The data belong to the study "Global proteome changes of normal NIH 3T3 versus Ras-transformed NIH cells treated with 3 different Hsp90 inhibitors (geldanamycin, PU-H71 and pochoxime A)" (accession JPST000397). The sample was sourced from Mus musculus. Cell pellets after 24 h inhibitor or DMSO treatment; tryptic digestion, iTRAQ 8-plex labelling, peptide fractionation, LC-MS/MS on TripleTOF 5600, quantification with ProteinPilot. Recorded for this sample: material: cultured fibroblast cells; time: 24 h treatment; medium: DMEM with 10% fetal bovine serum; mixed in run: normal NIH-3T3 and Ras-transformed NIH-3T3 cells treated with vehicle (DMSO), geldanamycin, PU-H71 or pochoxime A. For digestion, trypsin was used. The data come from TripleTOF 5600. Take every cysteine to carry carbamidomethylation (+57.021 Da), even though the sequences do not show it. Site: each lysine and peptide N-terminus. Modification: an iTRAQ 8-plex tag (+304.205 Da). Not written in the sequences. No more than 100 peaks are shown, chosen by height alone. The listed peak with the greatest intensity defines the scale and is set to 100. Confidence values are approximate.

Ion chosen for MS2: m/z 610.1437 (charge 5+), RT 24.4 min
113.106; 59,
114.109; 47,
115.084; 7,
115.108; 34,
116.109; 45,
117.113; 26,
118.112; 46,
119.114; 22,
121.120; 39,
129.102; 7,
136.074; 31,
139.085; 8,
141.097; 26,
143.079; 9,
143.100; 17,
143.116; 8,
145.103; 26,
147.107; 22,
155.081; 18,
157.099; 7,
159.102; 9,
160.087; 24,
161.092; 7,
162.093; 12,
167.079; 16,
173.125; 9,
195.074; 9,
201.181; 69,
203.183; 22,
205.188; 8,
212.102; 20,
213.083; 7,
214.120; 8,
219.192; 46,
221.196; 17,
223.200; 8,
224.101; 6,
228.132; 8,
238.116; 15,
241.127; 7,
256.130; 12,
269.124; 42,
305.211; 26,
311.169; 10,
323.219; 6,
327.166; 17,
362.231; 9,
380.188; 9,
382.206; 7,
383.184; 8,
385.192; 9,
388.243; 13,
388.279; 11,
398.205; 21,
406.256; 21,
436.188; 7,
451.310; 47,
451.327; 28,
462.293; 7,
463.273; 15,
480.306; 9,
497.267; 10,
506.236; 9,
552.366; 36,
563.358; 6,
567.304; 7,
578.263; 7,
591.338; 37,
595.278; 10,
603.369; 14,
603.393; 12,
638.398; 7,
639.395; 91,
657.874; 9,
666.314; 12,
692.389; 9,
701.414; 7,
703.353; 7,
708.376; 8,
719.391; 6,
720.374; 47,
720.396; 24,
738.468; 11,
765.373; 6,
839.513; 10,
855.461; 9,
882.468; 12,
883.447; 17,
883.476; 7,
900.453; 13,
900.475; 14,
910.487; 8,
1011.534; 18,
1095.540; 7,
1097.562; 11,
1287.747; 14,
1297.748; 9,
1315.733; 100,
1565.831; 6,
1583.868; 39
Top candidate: TGQEYKPGNPSAAAVQTVSTK [firm]
Chemical formula: C112[13C]21H220N35[15N]3O42
Bonds covered: 12 of 20
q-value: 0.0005
Source protein: Bifunctional glutamate/proline--tRNA ligase (Eprs1, Q8CGC7)
Residues: 795-815
Ion assignments: 113.106 = reporter ion, 114.109 = reporter ion, 115.108 = reporter ion, 116.109 = reporter ion, 117.113 = reporter ion, 118.112 = reporter ion, 119.114 = reporter ion, 121.120 = reporter ion, 136.074 = Imm-Y, 214.120 = AAA internal, 238.116 = PSA-H2O internal, 256.130 = PSA internal, 269.124 = PGN internal, 305.211 = intact tag, 327.166 = PSAA internal, 398.205 = PSAAA internal, 406.256 = b1, 451.310 = y1, 463.273 = b2, 497.267 = PSAAAV internal, 552.366 = y2, 591.338 = b3, 639.395 = y3, 692.389 = a4, 703.353 = b4-NH3, 720.374 = b4, 738.468 = y4, 839.513 = y5, 883.447 = b5, 1287.747 = a6, 1297.748 = b6-H2O, 1315.733 = b6, 1565.831 = b9-H2O, 1583.868 = b9